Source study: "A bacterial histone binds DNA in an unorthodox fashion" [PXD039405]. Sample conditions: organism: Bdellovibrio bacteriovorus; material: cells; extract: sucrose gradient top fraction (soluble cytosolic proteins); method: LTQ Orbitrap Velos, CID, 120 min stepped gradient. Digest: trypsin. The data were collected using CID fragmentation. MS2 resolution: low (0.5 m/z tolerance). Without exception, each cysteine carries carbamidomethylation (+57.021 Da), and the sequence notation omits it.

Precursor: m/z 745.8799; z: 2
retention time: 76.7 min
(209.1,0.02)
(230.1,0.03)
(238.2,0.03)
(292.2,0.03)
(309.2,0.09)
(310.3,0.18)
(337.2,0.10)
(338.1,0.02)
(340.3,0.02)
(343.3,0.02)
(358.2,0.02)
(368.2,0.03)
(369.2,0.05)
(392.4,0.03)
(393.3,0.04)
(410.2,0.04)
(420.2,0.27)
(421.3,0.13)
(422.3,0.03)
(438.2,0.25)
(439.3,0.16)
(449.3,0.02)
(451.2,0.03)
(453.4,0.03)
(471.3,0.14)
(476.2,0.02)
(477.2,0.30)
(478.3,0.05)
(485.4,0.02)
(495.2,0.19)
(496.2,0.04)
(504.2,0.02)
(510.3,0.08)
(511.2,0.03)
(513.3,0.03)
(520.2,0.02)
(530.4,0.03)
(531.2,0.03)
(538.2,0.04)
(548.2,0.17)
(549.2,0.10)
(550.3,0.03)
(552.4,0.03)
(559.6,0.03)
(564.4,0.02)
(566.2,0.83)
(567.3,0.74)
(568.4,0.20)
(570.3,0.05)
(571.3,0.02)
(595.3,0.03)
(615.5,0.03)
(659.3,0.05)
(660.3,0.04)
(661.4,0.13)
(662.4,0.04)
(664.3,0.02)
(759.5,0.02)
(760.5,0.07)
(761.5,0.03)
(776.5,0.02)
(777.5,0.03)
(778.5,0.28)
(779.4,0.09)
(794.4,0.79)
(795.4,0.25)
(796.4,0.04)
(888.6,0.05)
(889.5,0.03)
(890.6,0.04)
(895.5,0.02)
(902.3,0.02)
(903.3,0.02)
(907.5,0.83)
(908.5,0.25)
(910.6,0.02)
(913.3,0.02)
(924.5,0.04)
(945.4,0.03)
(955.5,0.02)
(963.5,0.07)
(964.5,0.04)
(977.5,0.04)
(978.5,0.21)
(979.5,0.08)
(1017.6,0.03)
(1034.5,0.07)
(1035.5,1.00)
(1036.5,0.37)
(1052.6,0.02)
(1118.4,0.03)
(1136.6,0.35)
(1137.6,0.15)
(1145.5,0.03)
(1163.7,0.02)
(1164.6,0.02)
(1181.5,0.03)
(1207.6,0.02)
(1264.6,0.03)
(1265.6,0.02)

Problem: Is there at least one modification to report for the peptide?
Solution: None.

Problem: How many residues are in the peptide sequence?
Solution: 15 residues.

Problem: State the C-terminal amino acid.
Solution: The residue is lysine (K).

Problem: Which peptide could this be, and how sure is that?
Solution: EPGATGALVQGAEYK - 0.99

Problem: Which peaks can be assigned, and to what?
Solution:
y2 +YK	310.3
y3 +E	439.3
y4 +A	510.3
y7 +VQG	794.4
y8 +L	907.5
y9 +A	978.5
y10 +G	1035.5
y11 +T	1136.6
y12 +A	1207.6
y13 +G	1264.6
b6	513.3
b10	924.5
b12 +GA	1052.6
b13 +E	1181.5
y2-H2O	292.2
y7-H2O	776.5
y10-H2O	1017.6
b2-H2O	209.1
b4-H2O	337.2
b5-H2O	438.2
b6-H2O	495.2
b7-H2O	566.2
b9-H2O	778.5
b11-H2O	963.5
b12-H2O	1034.5
b13-H2O	1163.7
b6-H2O 13C	496.2
y4 13C	511.2
b9-H2O 13C	779.4
y7 13C	795.4
y8 13C	908.5
y9 13C	979.5
y10 13C	1036.5
y11 13C	1137.6
y13 13C	1265.6

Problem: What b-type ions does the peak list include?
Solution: b6, b10, b12 and b13.

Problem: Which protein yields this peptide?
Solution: Putative glyoxalase (Bd1403, Q6MN58, Bdellovibrio bacteriovorus), residues 48 to 62.

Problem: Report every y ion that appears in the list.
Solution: y2, y3, y4, y7, y8, y9, y10, y11, y12 and y13.

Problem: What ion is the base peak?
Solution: The peak at m/z 1035.5 is y10: the last 10 residues (GALVQGAEYK), charge 1+.